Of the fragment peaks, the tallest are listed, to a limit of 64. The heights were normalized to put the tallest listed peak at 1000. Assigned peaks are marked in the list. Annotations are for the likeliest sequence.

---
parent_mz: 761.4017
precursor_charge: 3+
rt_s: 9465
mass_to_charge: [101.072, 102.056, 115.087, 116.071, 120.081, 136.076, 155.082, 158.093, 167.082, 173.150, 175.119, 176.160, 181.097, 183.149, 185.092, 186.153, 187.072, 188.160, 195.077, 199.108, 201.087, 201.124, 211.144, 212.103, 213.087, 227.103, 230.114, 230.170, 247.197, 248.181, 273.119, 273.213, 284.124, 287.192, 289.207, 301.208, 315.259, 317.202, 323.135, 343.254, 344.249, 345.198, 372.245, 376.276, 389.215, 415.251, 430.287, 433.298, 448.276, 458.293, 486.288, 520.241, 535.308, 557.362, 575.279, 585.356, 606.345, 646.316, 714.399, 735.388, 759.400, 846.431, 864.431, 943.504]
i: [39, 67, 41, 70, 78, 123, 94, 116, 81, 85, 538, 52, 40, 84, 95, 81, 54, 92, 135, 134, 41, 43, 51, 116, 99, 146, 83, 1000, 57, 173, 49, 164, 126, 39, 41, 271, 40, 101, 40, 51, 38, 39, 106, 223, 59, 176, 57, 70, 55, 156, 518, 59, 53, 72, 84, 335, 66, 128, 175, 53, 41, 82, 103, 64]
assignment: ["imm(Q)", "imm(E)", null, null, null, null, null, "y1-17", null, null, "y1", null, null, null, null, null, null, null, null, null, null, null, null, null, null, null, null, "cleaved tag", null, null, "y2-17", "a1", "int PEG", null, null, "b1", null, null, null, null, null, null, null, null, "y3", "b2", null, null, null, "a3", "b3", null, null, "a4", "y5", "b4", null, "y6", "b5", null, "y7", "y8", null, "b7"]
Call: (+229.16)-ANAVETQPEGPLSIAGEVDR [0.99]
Modified residues: a TMT 6/10/11-plex tag on the N-terminus | Bond coverage: 12 of 19 | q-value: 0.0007

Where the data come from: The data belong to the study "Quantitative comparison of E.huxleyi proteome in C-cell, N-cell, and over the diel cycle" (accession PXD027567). The sample is from Emiliania huxleyi. Protease for the digest: trypsin. Data were collected with HCD fragmentation on Q Exactive HF.